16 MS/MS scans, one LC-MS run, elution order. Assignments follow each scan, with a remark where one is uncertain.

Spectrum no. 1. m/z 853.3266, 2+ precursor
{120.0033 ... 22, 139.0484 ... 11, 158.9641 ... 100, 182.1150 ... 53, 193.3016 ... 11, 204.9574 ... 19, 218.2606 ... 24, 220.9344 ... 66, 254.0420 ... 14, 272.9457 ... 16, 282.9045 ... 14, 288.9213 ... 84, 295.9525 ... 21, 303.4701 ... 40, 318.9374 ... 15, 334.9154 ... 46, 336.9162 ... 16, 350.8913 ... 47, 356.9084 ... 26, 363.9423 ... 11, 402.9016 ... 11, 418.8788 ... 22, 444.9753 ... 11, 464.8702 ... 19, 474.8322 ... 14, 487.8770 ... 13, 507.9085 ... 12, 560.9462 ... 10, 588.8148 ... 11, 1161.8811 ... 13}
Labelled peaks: -
Proposed peptide: unidentified

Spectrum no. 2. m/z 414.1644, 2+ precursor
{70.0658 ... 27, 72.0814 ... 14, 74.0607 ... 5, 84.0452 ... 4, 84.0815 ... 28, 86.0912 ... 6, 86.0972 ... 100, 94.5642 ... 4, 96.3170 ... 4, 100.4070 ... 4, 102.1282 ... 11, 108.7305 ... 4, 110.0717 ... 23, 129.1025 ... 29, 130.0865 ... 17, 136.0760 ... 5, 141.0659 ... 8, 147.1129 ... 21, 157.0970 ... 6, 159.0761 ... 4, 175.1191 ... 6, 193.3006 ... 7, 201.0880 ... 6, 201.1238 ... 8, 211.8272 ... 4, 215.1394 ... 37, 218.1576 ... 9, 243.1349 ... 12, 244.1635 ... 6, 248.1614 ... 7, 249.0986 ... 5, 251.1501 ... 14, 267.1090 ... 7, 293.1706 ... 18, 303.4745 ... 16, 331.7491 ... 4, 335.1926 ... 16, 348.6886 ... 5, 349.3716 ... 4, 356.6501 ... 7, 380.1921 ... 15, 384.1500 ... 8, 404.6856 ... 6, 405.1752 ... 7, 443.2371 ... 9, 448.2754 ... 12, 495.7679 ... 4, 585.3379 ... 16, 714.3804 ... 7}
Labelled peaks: -
Proposed peptide: no peptide assigned
Some peaks fit a peptide that may have been co-isolated: LEHLSTK/2 at m/z 414.23, with 147.11 (y1); 243.13 (b2); 248.16 (y2); 335.19 (y3); 380.19 (b3); 448.28 (y4); 585.34 (y5); 714.38 (y6)

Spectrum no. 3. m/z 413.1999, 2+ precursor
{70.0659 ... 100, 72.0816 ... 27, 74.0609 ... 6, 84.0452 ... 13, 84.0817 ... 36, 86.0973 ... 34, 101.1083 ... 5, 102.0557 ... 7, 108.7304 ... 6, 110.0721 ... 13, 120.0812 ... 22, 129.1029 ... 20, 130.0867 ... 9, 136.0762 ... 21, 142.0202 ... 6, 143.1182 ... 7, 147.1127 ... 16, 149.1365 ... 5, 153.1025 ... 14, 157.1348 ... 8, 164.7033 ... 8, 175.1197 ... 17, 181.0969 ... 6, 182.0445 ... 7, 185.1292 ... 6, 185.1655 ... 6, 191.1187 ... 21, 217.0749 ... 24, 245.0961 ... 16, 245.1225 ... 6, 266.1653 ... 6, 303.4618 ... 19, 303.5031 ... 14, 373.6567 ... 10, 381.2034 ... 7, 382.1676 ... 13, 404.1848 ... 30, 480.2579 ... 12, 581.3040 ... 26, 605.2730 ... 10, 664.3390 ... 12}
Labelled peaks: 175.12 (y1 +R); 480.26 (y4 +FAS); 581.30 (y5 +T); 245.10 (b2 +PM(+15.99)); 245.12 (y2-17); 664.34 (y6-64); 181.10 (b2-64); 381.20 (p-64^2); 70.07 (immonium P); 74.06 (immonium T); 120.08 (immonium F)
Proposed peptide: PM(+15.99)TFASR
Confidence: tentative

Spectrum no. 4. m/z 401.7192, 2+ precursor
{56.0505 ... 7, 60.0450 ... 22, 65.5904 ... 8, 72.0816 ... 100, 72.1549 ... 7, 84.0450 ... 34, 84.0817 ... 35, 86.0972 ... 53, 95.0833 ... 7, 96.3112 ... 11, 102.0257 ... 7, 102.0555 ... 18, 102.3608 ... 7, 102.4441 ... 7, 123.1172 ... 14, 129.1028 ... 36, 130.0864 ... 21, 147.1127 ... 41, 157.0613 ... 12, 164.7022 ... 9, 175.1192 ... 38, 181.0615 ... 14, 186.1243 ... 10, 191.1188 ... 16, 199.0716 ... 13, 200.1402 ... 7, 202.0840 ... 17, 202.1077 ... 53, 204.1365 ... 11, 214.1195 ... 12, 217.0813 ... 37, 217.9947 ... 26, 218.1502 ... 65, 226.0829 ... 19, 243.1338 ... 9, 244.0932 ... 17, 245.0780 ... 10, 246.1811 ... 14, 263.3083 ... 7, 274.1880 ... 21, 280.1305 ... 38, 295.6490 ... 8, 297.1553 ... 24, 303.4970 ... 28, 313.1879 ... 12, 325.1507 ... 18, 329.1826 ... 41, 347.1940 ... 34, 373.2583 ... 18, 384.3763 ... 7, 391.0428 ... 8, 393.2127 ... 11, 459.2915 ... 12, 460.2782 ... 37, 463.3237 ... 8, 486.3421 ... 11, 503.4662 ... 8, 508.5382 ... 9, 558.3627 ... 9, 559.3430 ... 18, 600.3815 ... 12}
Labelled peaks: 147.11 (y1 +K); 218.15 (y2 +A); 347.19 (y3 +E); 460.28 (y4 +L); 559.34 (y5 +V); 244.09 (b2 +EN); 129.10 (y1-18); 130.09 (y1-17); 200.14 (y2-18); 329.18 (y3-18); 226.08 (b2-18); 325.15 (b3-18); 102.06 (a1); 393.21 (p-17^2); 72.08 (immonium V); 84.05 (immonium E-18); 84.08 (immonium K-17); 86.10 (immonium L/I)
Proposed peptide: ENVLEAK
Confidence: fairly confident
Formula: C34H59N9O13

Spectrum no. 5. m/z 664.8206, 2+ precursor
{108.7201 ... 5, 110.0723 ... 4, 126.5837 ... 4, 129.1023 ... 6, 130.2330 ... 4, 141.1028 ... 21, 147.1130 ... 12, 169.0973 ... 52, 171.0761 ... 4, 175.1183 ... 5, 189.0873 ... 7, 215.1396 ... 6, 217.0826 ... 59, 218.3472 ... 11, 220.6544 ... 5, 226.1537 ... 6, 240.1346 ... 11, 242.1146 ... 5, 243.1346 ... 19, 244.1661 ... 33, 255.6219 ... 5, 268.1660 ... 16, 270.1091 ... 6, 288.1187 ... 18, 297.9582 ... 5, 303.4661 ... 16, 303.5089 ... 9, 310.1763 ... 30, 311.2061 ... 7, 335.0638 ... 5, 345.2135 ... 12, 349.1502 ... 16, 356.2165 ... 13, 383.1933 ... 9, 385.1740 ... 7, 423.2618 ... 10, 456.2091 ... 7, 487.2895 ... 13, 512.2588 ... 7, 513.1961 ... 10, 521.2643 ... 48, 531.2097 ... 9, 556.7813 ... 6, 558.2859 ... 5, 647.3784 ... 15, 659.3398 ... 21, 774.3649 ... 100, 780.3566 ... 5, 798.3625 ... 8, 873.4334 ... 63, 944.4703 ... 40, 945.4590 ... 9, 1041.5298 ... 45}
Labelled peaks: 147.11 (y1 +K); 244.17 (y2 +P); 1041.53 (y10); 521.26 (y10^2); 556.78 (y11^2 +A); 217.08 (b2 +SE); 288.12 (b3 +A); 129.10 (y1-18); 226.15 (y2-18); 512.26 (y10-18^2); 270.11 (b3-18); 189.09 (a2)
Proposed peptide: SEATSPEQPASPK
Confidence: doubtful

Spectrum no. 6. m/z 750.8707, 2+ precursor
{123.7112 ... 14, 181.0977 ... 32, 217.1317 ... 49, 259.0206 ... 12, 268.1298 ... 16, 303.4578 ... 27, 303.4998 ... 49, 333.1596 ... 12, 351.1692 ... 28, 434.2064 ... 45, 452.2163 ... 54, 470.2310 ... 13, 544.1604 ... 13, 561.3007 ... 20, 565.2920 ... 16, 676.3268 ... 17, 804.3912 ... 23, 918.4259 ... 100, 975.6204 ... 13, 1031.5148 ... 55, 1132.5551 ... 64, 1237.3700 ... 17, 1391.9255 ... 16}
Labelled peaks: -
Proposed peptide: unknown

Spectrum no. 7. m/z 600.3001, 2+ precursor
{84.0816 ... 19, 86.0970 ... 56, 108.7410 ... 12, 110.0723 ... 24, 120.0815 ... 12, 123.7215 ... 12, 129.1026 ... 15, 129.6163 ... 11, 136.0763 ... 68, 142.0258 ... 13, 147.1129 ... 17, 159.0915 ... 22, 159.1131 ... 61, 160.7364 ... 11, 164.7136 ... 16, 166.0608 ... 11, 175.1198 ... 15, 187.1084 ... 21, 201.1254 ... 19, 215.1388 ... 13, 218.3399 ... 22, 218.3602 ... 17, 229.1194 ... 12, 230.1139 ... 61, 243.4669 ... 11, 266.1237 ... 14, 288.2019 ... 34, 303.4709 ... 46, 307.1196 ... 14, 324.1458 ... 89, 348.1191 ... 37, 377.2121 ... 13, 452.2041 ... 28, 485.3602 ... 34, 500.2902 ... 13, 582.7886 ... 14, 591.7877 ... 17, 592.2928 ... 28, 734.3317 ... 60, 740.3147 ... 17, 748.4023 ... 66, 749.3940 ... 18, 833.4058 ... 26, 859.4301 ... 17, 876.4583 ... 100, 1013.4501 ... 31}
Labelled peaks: 175.12 (y1 +R); 288.20 (y2 +I); 748.40 (y6); 876.46 (y7 +Q); 324.15 (b2 +WH); 452.20 (b3 +Q); 859.43 (y7-17); 591.79 (p-17^2); 86.10 (immonium L/I); 110.07 (immonium H); 120.08 (immonium F); 159.09 (immonium W)
Proposed peptide: WHQFPSEIR
Confidence: tentative

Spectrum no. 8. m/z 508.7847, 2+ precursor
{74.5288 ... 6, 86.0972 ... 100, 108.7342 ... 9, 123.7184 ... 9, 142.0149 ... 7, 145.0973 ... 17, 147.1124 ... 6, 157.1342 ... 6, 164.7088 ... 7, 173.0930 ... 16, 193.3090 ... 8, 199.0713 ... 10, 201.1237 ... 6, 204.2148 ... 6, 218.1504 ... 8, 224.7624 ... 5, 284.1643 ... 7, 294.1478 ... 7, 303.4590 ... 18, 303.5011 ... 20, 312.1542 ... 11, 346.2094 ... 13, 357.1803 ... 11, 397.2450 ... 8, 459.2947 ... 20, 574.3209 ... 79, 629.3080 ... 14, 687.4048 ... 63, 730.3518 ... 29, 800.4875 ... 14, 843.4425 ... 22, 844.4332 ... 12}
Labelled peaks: 147.11 (y1 +K); 218.15 (y2 +A); 346.21 (y3 +Q); 459.29 (y4 +I); 574.32 (y5 +D); 687.40 (y6 +I); 800.49 (y7 +I); 201.12 (y2-17); 199.07 (b2-18); 312.15 (b3-18); 357.18 (DIQ internal); 86.10 (immonium L/I)
Proposed peptide: ESIIDIQAK
Confidence: fairly confident
Formula: C44H77N11O16

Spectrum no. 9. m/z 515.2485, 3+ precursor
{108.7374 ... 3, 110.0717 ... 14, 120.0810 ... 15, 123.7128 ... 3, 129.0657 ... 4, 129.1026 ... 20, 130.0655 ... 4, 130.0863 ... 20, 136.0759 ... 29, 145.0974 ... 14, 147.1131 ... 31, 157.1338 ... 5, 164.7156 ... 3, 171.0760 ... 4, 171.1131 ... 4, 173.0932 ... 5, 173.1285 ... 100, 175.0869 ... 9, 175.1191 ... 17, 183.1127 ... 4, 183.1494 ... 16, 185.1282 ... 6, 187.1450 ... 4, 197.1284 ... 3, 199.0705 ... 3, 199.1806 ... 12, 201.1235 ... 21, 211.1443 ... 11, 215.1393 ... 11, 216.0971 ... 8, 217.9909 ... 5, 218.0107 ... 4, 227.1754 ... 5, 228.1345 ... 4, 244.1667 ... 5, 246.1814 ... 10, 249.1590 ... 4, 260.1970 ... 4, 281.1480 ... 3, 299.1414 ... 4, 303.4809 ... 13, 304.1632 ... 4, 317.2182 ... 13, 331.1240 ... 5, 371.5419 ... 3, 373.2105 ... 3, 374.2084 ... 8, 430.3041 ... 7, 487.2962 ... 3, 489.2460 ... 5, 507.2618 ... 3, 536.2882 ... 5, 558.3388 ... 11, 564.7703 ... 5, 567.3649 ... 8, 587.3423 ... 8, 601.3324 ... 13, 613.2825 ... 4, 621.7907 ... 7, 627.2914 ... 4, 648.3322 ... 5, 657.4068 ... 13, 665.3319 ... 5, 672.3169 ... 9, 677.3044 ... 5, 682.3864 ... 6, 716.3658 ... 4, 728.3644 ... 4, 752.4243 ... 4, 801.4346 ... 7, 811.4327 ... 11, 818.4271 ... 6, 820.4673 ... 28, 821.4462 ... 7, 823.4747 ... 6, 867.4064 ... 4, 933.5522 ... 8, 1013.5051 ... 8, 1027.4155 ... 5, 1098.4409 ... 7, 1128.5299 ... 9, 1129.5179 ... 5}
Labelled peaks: -
Proposed peptide: unidentified

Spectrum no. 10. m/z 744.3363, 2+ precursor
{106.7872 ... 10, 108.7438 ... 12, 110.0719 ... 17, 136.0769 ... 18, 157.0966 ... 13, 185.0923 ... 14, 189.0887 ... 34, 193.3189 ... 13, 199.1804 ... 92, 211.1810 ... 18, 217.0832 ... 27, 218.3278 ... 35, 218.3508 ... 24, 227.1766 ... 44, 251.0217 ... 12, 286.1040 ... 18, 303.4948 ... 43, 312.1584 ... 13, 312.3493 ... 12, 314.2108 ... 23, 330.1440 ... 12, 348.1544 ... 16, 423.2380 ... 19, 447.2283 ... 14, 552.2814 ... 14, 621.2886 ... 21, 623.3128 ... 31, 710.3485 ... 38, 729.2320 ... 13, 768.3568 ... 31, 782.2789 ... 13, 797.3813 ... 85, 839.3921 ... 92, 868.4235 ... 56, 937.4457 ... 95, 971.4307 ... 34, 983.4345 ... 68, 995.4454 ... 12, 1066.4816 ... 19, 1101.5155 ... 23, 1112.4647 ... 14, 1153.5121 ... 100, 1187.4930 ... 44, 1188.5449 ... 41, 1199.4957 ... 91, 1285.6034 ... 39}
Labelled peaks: -
Proposed peptide: none found

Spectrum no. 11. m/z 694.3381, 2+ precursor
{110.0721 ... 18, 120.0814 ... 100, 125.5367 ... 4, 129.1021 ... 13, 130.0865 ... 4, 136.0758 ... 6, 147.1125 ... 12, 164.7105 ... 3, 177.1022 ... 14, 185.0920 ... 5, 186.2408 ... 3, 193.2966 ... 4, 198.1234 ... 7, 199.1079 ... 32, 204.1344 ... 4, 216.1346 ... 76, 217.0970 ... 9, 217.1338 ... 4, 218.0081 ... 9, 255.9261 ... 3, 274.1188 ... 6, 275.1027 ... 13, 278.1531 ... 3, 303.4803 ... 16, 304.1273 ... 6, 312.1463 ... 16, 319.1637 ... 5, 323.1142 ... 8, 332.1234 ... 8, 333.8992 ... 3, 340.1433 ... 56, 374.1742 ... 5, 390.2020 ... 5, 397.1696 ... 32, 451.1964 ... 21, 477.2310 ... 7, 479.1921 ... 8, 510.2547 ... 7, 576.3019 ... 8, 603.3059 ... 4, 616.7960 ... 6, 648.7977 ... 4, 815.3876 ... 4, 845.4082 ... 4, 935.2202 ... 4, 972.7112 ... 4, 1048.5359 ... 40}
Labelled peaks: -
Proposed peptide: none found

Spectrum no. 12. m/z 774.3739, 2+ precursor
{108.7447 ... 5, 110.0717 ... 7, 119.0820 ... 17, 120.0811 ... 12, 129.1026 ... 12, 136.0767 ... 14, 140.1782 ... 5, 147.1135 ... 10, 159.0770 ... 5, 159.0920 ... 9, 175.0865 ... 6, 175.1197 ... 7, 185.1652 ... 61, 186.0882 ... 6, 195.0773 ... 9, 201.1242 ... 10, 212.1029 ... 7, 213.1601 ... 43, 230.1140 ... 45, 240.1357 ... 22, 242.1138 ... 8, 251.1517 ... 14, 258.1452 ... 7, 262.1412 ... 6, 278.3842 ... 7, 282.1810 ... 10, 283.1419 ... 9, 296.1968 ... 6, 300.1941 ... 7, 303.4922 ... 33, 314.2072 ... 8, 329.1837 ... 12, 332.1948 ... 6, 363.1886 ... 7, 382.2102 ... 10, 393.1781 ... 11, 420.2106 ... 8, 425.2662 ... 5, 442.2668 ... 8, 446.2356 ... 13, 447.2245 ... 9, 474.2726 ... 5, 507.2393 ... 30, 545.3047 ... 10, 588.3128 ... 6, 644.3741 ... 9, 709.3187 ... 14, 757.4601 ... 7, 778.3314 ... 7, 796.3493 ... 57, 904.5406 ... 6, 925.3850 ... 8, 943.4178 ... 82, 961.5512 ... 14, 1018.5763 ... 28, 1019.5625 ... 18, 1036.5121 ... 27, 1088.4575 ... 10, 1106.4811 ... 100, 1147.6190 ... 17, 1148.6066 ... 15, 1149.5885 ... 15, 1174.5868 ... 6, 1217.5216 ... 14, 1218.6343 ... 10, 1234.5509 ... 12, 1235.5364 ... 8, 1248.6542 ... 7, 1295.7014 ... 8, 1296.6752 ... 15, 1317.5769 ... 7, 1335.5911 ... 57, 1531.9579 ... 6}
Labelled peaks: -
Proposed peptide: none found

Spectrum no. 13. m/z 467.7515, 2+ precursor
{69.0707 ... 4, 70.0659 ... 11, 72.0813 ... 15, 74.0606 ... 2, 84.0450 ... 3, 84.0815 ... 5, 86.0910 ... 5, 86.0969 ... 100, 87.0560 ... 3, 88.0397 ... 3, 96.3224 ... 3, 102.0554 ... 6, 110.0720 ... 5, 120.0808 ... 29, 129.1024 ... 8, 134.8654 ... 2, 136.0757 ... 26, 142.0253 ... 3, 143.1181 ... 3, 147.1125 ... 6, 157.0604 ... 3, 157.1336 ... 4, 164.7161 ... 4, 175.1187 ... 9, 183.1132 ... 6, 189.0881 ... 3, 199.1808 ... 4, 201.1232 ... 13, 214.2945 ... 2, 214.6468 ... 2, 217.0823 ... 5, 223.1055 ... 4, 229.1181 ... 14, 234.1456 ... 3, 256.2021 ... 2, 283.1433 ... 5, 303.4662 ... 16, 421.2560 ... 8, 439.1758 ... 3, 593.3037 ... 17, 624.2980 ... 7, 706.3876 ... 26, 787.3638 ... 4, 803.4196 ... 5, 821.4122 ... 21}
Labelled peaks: 175.12 (y1 +R); 421.26 (y3 +FV); 593.30 (y5 +GD); 706.39 (y6 +L); 821.41 (y7 +D); 229.12 (b2 +ID); 201.12 (a2); 72.08 (immonium V); 86.10 (immonium L/I); 88.04 (immonium D); 120.08 (immonium F)
Proposed peptide: IDLGDFVR
Confidence: leaning

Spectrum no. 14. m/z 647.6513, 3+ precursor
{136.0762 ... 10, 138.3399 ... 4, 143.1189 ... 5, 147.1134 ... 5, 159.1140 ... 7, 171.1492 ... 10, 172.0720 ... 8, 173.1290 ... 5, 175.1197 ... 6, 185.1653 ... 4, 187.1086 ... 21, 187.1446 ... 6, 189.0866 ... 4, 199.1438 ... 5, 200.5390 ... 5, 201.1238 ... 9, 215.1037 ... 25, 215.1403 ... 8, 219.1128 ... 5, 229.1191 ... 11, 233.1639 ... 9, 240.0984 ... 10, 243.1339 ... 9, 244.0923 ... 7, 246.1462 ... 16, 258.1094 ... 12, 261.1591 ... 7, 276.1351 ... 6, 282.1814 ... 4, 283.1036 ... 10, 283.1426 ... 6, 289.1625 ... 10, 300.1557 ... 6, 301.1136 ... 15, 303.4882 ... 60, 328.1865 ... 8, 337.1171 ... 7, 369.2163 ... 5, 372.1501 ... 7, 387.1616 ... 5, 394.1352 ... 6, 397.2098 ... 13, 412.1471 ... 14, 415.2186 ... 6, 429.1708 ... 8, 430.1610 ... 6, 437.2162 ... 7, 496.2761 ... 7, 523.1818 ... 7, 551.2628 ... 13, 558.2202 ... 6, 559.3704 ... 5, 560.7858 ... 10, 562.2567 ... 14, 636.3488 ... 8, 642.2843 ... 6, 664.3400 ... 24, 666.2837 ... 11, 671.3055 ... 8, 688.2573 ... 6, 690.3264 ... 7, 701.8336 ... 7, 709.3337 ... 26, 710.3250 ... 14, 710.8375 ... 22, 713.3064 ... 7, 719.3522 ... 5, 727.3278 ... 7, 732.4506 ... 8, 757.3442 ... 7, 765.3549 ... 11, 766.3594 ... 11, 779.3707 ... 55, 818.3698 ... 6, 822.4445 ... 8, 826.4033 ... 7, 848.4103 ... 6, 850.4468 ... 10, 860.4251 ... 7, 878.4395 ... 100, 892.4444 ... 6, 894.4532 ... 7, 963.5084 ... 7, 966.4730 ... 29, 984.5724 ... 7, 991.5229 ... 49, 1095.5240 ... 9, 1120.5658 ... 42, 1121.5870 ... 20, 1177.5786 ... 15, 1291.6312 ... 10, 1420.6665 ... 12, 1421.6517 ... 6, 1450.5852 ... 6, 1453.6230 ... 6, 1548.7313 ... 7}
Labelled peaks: -
Proposed peptide: no reliable match

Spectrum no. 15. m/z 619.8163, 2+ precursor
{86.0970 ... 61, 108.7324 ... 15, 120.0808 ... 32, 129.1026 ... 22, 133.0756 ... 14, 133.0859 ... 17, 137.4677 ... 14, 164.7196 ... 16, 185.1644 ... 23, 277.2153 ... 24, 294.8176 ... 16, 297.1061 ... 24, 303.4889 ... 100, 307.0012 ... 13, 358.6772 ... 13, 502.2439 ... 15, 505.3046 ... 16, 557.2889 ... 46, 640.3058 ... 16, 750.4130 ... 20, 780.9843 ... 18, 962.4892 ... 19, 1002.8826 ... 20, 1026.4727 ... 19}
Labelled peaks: -
Proposed peptide: no reliable match

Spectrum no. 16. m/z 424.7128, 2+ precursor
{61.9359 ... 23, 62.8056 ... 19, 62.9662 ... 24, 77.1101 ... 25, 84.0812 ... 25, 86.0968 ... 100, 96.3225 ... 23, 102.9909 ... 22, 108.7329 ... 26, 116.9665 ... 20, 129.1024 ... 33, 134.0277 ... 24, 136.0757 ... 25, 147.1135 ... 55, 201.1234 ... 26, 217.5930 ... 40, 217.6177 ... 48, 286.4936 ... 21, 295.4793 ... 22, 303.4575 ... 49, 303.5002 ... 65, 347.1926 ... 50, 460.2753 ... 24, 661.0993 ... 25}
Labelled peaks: -
Proposed peptide: none found

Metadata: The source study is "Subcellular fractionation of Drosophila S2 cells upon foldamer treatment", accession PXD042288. Material from Drosophila melanogaster was analysed. The protein sample was treated with trypsin for digestion. Fragmentation was carried out by HCD, with Q Exactive HF as the instrument.